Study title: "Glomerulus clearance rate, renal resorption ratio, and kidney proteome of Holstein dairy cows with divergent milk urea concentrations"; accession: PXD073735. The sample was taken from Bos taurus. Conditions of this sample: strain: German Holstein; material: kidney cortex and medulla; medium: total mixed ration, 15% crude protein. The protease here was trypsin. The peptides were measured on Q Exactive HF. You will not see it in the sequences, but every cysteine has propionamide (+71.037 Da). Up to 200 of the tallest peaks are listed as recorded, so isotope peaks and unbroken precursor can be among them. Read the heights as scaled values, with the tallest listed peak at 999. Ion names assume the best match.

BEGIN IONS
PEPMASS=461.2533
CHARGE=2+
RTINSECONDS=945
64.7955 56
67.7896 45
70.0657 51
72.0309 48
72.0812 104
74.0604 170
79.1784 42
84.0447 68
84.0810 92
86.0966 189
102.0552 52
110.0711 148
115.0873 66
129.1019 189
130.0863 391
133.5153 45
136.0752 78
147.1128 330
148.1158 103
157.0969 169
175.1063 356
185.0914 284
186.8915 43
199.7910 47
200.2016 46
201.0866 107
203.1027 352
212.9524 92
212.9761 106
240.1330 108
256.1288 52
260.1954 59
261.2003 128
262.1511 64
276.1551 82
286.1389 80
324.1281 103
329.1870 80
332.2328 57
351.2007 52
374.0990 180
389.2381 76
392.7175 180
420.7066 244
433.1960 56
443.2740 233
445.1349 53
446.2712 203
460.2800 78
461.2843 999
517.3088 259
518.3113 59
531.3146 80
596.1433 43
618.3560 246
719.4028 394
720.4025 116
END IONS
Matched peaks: 74.0604 = a1, 86.0966 = imm L/I, 175.1063 = a2, 185.0914 = b2-H2O, 203.1027 = b2, 262.1511 = y2, 276.1551 = a3, 286.1389 = b3-H2O, 351.2007 = y7-H2O²⁺, 446.2712 = y4, 517.3088 = y5, 518.3113 = y5 13C, 618.3560 = y6, 719.4028 = y7, 720.4025 = y7 13C
Best hit: TTTTAAISR, 99%
PTMs: none | Theoretical neutral mass: 920.4927 Da | Share of listed intensity explained: 35% | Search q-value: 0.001 | Protein: Diphosphomevalonate decarboxylase (MVD, Q0P570) | Position in protein: 50-58 | Protein's organism: Bos taurus | Measured neutral mass: 920.492 Da | Stretches of unproven order: A6-I7, S8-R9